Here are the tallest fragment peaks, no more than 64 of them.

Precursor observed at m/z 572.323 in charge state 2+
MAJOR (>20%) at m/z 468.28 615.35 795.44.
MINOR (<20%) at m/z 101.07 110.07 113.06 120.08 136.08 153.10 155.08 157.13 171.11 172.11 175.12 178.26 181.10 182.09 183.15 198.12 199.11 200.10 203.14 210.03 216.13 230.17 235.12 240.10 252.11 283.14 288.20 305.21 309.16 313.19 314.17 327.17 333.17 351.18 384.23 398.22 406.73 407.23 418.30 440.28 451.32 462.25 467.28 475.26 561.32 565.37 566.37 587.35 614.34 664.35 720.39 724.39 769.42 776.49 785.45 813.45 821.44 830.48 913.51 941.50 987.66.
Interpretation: (tmtpro)-YFPTQAL
Conf.: more likely than not
Ion assignments: {"Imm-Q": 101.07, "Imm-F": 120.08, "Imm-Y": 136.08, "internal PT-CO": 171.11, "internal QA-CO": 172.11, "internal PT-H2O": 181.10, "internal PT": 199.11, "internal QA": 200.10, "y2+": 203.14, "whole tag": 305.21, "internal PTQ-H2O": 309.16, "y3-H2O+": 313.19, "y3-NH3+": 314.17, "internal PTQ": 327.17, "a1+": 440.28, "b1+": 468.28, "a2+": 587.35, "b2+": 615.35, "a4+": 785.45, "b4-H2O+": 795.44, "b4+": 813.45, "a5+": 913.51, "b5+": 941.50}

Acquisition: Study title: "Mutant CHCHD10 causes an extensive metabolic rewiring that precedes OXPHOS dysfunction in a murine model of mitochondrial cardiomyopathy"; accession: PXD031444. Sample: Mus musculus. Experimental condition: material: heart. Proteins were cut into peptides with trypsin. The peptide ions were fragmented by HCD; the mass spectrometer was Orbitrap Fusion Lumos.